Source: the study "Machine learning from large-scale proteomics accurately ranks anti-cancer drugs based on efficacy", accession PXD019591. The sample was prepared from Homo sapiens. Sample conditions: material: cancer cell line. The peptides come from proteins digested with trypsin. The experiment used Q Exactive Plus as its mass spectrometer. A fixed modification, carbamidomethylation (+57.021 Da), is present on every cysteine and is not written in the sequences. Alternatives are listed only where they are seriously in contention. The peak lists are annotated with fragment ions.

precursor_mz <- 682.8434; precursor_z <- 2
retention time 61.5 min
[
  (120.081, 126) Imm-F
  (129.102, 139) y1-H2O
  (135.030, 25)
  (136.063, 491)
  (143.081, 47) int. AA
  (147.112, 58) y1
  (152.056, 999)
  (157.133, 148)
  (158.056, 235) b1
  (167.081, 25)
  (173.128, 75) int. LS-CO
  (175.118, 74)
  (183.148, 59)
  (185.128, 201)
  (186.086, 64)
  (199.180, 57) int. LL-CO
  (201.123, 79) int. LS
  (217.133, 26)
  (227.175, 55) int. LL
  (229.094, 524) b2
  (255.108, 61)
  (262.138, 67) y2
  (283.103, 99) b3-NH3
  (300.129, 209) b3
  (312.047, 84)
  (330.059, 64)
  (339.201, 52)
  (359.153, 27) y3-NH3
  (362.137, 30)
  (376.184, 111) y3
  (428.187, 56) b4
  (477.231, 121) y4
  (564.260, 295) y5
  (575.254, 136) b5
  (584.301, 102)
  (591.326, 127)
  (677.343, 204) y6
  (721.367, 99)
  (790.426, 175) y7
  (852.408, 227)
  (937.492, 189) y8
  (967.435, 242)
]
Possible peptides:
  (carb)-NAAQFLLSTNDK: 0.90
Modifications: carbamylation on the N-terminus
Chemical formula: C58H93N17O21
Theoretical neutral mass: 1363.6732 Da
Precursor error: -0.7 ppm
Explained intensity: 49%
Bond coverage: 11 of 11
Taxon: Homo sapiens
Measured neutral mass: 1363.672 Da
Order taken from the database: none